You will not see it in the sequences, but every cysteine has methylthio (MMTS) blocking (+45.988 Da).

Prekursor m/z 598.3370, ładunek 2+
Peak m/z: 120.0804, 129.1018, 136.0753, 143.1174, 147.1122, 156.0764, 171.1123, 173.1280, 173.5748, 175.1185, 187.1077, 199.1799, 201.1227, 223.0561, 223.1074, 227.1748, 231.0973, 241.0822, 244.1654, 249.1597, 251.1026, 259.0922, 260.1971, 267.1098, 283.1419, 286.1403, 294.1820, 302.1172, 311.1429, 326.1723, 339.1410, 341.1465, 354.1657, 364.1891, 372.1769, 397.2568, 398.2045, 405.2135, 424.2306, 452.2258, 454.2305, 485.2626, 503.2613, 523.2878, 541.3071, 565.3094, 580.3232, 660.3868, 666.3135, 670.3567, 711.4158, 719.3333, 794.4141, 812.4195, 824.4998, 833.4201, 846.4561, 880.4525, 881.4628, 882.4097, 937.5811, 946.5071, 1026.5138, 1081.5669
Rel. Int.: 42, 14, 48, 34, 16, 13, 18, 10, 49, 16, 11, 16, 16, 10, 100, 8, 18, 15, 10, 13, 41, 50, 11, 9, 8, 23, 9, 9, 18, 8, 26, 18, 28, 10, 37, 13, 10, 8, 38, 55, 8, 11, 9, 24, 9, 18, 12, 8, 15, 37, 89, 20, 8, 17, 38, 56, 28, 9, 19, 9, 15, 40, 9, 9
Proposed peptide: EELLIGGSHLK (almost certain)
Mods: none | Monoisotopic mass: 1194.6608 Da | Error: -1.2 ppm | Matched intensity: 27% | Bonds covered: 7 of 10 | Protein: Collagen alpha-1(VI) chain (Col6a1, Q04857) | Protein's organism: Mus musculus | Measured neutral mass: 1194.659 Da | Peptide ends: one end was not made by the enzyme | Stretches of unproven order: I5-G6, G7-S8
Fragment assignments: y7 711.4158; b2 259.0922; y8 824.4998; b3 372.1769; b3-H2O 354.1657; internal-GGSH 339.1410; a2 231.0973; y1 147.1122; y9 937.5811; b2-H2O 241.0822; y1-H2O 129.1018; y3 397.2568; b4 485.2626; y2 260.1971; y5 541.3071

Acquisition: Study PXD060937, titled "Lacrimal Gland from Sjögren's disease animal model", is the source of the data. The sample material stems from Mus musculus. Sample conditions: material: lacrimal gland; strain: NOR/LtJ (NOD-derived); health: Sjögren's disease model (dry eye); time: 38 weeks of age; extract: urea lysate, S-Trap tryptic digest. Protein digestion was performed with trypsin. Recorded with HCD fragmentation (instrument: Orbitrap Fusion ETD).